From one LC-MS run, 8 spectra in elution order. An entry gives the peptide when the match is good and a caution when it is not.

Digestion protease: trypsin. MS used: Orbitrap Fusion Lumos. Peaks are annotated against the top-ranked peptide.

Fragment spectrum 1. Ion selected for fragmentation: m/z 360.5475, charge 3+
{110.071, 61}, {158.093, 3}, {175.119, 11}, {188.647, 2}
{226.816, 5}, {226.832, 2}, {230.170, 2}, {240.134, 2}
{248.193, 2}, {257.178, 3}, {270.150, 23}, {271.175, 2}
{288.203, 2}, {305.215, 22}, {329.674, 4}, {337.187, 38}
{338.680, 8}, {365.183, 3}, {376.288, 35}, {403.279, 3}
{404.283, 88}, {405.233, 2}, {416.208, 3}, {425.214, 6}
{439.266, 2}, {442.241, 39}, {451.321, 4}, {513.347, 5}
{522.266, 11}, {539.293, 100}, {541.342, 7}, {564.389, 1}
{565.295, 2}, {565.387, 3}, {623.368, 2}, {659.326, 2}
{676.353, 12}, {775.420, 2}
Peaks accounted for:
- y1 +R, 175.12
- y2 +I, 288.20
- y4 +N[Ammonia-loss]G, 442.24
- y5 +P, 539.29
- y5++, 270.15
- y6 +H, 676.35
- y6++, 338.68
- b1 +[TMTpro]-V, 404.28
- b2 +H, 541.34
- b2++, 271.18
- y1-NH3, 158.09
- y4-NH3, 425.21
- y5-NH3, 522.27
- y6-NH3, 659.33
- a1, 376.29
- a2, 513.35
- PN[Ammonia-loss]GI internal, 365.18
- imm(H), 110.07
- intact tag, 305.22
Assignment: [TMTpro]-VHPN[Ammonia-loss]GIR
Confidence in the match: 70%
Other candidates: other (30%)

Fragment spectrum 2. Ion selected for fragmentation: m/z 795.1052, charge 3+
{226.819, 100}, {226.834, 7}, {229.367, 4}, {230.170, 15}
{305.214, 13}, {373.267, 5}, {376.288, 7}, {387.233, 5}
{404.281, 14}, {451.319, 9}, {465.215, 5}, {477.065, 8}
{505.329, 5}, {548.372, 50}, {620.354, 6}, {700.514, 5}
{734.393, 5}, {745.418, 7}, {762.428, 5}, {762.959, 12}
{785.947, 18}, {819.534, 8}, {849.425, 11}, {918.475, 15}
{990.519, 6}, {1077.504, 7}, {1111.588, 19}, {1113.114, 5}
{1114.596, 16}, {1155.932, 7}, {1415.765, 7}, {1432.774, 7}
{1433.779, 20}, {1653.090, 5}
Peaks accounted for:
- y1 +K[TMTpro], 451.32
- y2 +P, 548.37
- y11++, 990.52
- b1 +[TMTpro]-V, 404.28
- b2 +T, 505.33
- b4 +ND, 734.39
- b5 +N[Deamidated], 849.43
- b7 +NN, 1077.50
- b10++ +YYK[TMTpro], 918.48
- a1, 376.29
- intact tag, 305.21
Assignment: [TMTpro]-VTNDN[Deamidated]NNYYK[TMTpro]PK[TMTpro]
Confidence in the match: 60%
Other candidates: [TMTpro]-VTN[Deamidated]DNNNYYK[TMTpro]PK[TMTpro] (30%)
Positional isomers that this scan does not fully resolve.

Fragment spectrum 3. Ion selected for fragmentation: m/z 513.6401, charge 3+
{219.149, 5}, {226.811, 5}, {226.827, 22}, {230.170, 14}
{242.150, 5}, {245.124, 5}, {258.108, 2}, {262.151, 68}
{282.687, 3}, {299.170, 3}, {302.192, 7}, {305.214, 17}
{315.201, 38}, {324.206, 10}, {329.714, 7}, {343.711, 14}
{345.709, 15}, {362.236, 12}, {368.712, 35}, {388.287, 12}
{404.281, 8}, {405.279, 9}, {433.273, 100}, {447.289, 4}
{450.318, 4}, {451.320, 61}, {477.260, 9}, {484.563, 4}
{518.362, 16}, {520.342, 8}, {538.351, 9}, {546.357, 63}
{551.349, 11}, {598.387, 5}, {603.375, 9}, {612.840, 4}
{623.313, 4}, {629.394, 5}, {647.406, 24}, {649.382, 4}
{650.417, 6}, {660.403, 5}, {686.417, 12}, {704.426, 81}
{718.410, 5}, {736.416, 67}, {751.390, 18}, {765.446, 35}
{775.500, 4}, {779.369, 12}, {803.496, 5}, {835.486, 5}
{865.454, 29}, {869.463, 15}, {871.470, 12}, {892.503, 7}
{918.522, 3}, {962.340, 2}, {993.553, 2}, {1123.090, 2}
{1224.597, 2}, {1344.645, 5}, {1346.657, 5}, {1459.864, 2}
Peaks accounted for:
- y1 +K[TMTpro], 451.32
- y2 +S, 538.35
- y4 +DT[Dehydrated], 736.42
- y4++, 368.71
- y5 +V, 835.49
- y6 +G, 892.50
- y7 +T, 993.55
- b1 +[TMTpro]-G, 362.24
- b2 +A, 433.27
- b3 +I, 546.36
- b4 +T, 647.41
- b5 +G, 704.43
- b6 +V, 803.50
- b7 +D, 918.52
- y2-H2O, 520.34
- y3-H2O, 603.38
- y3-H2O++, 302.19
- y4-H2O, 718.41
- b4-H2O, 629.39
- b5-H2O, 686.42
- a2, 405.28
- a3, 518.36
- a6, 775.50
- intact tag, 305.21
Assignment: [TMTpro]-GAITGVDT[Dehydrated]SK[TMTpro]
Confidence in the match: 85%
Other candidates: [TMTpro]-GAITGVDTS[Dehydrated]K[TMTpro] (5%)
Positional isomers that this scan does not fully resolve.
Formula: C55[13C]14H117N13[15N]4O21; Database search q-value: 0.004

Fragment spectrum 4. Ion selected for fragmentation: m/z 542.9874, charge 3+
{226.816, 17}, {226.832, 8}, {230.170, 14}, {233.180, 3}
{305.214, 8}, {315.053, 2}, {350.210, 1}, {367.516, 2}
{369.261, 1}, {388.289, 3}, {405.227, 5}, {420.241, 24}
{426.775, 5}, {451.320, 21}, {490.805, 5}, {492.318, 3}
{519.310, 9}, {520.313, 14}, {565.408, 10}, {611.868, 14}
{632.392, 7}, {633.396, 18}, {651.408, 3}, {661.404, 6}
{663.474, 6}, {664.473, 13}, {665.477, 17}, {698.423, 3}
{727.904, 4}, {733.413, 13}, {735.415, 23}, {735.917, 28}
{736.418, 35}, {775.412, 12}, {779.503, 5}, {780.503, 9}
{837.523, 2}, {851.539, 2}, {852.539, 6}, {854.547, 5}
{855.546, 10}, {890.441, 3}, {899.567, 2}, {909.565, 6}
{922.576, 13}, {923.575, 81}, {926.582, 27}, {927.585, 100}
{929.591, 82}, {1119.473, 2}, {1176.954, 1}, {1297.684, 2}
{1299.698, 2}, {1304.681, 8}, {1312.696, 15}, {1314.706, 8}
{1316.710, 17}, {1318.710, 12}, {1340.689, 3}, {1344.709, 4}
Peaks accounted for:
- y3 +VMR, 405.23
- y6 +QLE, 775.41
- y7 +N[Deamidated], 890.44
- b1++ +[TMTpro]-K[TMTpro], 369.26
- b2 +N[Deamidated], 852.54
- b2++, 426.78
- b3++ +Q, 490.81
- b5++ +LE, 611.87
- b6++ +V, 661.40
- intact tag, 305.21
Assignment: [TMTpro]-K[TMTpro]N[Deamidated]QLEVMR
Confidence in the match: 60%
Other candidates: other (40%)

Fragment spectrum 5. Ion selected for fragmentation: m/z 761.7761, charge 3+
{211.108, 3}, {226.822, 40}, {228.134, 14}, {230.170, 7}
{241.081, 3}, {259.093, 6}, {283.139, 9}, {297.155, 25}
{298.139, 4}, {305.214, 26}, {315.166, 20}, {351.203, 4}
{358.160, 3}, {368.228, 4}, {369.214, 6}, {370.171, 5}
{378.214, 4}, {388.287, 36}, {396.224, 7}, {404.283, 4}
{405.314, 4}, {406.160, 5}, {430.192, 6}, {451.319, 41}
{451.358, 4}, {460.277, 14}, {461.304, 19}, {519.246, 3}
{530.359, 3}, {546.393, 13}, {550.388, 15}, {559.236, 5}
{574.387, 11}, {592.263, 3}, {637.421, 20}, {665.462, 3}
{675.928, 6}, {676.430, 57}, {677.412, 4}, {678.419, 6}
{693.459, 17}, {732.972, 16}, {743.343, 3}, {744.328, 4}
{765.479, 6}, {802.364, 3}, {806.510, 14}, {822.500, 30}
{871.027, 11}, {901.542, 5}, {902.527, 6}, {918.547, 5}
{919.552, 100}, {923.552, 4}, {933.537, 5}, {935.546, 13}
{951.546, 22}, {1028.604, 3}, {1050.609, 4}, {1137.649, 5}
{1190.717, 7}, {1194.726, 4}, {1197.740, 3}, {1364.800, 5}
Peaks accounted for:
- y1 +K[TMTpro], 451.32
- y2 +V, 550.39
- y3 +S, 637.42
- y4 +Q, 765.48
- y5 +G, 822.50
- y6 +P, 919.55
- y6++, 460.28
- y7++ +K[TMTpro], 676.43
- y8++ +I, 732.97
- y9++ +F, 806.51
- y10++ +E, 871.03
- y11++ +E, 935.55
- y13++ +SV, 1028.60
- b2 +IN, 228.13
- b3 +S, 315.17
- y6-H2O, 901.54
- y6-NH3, 902.53
- b2-NH3, 211.11
- b3-H2O, 297.16
- b3-NH3, 298.14
- b4-H2O, 396.22
- b7-NH3, 802.36
- EE-H2O internal, 241.08
- EE internal, 259.09
- PGQ internal, 283.14
- VEE internal, 358.16
- PGQS internal, 370.17
- EEF internal, 406.16
- NSVE internal, 430.19
- EEFI internal, 519.25
- K[TMTpro]P internal, 530.36
- IK[TMTpro] internal, 546.39
- FIK[TMTpro] internal, 693.46
- intact tag, 305.21
Assignment: INSVEEFIK[TMTpro]PGQSVK[TMTpro]
Confidence in the match: 99%
Formula: C91[13C]14H173N21[15N]4O30; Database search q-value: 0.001

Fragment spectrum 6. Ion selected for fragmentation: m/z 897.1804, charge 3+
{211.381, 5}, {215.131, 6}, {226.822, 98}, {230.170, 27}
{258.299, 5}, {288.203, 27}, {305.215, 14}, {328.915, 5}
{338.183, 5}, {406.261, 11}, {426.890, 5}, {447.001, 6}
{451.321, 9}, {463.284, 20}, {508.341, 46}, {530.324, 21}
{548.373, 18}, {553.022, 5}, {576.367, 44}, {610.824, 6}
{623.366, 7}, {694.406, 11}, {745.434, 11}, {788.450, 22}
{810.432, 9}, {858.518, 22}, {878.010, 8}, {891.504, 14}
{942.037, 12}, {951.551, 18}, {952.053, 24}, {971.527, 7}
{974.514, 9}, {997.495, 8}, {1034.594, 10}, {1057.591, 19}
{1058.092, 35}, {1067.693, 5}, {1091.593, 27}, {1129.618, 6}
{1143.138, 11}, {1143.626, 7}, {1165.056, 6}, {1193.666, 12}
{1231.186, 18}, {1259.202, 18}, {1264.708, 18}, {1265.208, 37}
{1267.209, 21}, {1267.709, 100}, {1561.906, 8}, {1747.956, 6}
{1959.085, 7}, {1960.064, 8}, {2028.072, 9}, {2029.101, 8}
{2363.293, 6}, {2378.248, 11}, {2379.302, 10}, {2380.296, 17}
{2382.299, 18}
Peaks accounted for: none
Assignment: none found

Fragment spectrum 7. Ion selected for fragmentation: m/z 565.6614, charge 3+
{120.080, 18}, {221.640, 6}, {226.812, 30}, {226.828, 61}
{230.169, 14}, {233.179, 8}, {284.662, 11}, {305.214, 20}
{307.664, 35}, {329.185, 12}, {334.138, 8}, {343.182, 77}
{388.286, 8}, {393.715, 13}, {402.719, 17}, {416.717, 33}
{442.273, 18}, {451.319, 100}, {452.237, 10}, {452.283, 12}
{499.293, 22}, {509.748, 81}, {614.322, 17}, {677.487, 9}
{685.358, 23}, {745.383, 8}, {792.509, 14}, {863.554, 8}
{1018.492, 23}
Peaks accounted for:
- y1 +K[TMTpro], 451.32
- y3 +LI, 677.49
- y4 +D, 792.51
- y5 +A, 863.55
- b1 +[TMTpro]-H, 442.27
- b1++, 221.64
- b2 +G, 499.29
- b3 +N[Deamidated], 614.32
- b3++, 307.66
- b4 +A, 685.36
- b4++, 343.18
- b5++ +F, 416.72
- b6++ +A, 452.24
- b7 +D, 1018.49
- b7++, 509.75
- N[Deamidated]AF internal, 334.14
- imm(F), 120.08
- intact tag, 305.21
Assignment: [TMTpro]-HGN[Deamidated]AFADLIK[TMTpro]
Confidence in the match: 99%
Formula: C65[13C]14H125N15[15N]4O21; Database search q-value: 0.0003

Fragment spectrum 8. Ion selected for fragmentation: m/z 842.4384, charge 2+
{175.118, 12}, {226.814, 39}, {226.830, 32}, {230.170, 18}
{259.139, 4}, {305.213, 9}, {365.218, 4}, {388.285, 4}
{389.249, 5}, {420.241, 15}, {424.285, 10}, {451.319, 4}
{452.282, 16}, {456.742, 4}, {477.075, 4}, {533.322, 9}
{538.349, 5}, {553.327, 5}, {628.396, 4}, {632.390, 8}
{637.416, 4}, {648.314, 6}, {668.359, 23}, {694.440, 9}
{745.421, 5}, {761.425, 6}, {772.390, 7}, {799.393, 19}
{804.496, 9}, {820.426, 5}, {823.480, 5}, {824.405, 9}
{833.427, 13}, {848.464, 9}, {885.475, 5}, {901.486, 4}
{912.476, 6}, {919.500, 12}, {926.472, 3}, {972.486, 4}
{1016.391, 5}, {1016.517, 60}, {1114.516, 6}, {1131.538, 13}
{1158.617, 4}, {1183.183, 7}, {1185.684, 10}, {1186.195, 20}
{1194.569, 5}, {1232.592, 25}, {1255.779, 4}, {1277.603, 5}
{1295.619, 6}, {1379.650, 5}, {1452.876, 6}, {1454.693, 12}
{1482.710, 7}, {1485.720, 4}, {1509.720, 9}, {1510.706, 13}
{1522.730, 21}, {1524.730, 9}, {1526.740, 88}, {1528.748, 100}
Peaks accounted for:
- y1 +R, 175.12
- y3 +IT, 389.25
- y7, 772.39
- y8 +I, 885.48
- y9 +M, 1016.52
- y10 +D, 1131.54
- y11 +T, 1232.59
- b1 +[TMTpro]-F, 452.28
- b2 +T, 553.33
- b3 +D, 668.36
- b4 +M, 799.39
- b5 +I, 912.48
- b8 +D[Dehydrated]GQ, 1194.57
- b9 +T, 1295.62
- y2-NH3, 259.14
- y10-NH3, 1114.52
- b9-H2O, 1277.60
- a1, 424.29
- precursor-H2O++, 833.43
- intact tag, 305.21
Assignment: [TMTpro]-FTDMID[Dehydrated]GQTITR
Confidence in the match: 80%
Other candidates: [TMTpro]-FTDMIDGQT[Dehydrated]ITR (5%); other (15%)
Positional isomers that this scan does not fully resolve.